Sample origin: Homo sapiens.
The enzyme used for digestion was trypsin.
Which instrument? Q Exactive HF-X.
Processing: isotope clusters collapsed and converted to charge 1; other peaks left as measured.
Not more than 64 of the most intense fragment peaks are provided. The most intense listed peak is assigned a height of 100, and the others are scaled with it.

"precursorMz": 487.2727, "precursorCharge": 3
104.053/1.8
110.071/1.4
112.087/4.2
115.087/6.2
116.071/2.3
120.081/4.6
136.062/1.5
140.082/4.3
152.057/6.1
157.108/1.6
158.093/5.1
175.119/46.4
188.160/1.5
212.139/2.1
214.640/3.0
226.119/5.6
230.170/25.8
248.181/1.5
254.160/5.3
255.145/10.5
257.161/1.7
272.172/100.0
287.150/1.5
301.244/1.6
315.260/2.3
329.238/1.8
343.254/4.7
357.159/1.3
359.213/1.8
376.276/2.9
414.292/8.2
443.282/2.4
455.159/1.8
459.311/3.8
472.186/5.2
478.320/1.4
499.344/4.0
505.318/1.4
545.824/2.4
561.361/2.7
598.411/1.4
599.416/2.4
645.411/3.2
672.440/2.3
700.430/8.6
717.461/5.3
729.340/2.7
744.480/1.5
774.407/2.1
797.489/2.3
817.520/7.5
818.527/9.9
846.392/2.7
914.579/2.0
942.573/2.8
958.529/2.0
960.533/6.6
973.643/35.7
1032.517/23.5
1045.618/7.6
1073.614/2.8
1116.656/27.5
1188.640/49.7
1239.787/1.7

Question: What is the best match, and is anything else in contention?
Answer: [TMT6plex]-LAFRPQMDPR
Certainty: almost certain

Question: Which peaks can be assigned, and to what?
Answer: y2+ 272.172; b8+ 1188.640; y1+ 175.119; tag ion 230.170; y2-NH3+ 255.145; b4-NH3+ 700.430; b2+ 414.292; a7+ 1045.618; internal PQ 226.119; y2-H2O+ 254.160; b4+ 717.461; internal PQMD 472.186; y1-NH3+ 158.093; b1+ 343.254; Imm-F 120.081; Imm-R-NH3 112.087; b6+ 942.573; b7+ 1073.614; b3+ 561.361; b5-NH3+ 797.489; a1+ 315.260; a6+ 914.579; Imm-M 104.053; y1-H2O+ 157.108; internal PQM 357.159

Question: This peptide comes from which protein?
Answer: Protein adenylyltransferase SelO, mitochondrial (SELENOO, Q9BVL4), residues 492 to 501.

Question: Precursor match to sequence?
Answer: The calculated m/z equals 487.2729; accordingly, the error equals -0.4 ppm.